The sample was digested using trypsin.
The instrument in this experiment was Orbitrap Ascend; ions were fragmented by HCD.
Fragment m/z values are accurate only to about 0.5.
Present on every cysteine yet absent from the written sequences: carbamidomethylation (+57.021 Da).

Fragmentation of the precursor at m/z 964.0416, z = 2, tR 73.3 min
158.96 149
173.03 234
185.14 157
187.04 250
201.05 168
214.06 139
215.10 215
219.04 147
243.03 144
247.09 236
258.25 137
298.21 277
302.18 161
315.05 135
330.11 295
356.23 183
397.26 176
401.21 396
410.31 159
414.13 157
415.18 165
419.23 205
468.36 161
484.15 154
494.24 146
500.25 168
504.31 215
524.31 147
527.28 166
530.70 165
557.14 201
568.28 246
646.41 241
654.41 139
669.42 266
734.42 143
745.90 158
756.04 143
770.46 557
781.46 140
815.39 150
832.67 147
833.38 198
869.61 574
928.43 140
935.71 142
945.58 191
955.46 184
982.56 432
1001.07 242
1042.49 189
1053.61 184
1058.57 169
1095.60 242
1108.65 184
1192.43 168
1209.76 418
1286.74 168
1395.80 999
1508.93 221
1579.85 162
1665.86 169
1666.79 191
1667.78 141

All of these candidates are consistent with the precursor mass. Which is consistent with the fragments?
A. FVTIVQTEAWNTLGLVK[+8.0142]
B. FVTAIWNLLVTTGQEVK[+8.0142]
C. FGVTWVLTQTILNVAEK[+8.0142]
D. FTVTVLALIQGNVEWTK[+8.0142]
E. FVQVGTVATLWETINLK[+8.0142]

The answer is B.

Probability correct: 99%
Labelled peaks: 219.04 -> a2; 247.09 -> b2; 401.21 -> b4-H2O; 419.23 -> b4; 494.24 -> y4-NH3; 504.31 -> a5; 568.28 -> y5; 669.42 -> y6; 770.46 -> y7; 815.39 -> b7-NH3; 869.61 -> y8; 945.58 -> b8; 982.56 -> y9; 1058.57 -> b9; 1095.60 -> y10; 1209.76 -> y11; 1395.80 -> y12; 1508.93 -> y13; 1579.85 -> y14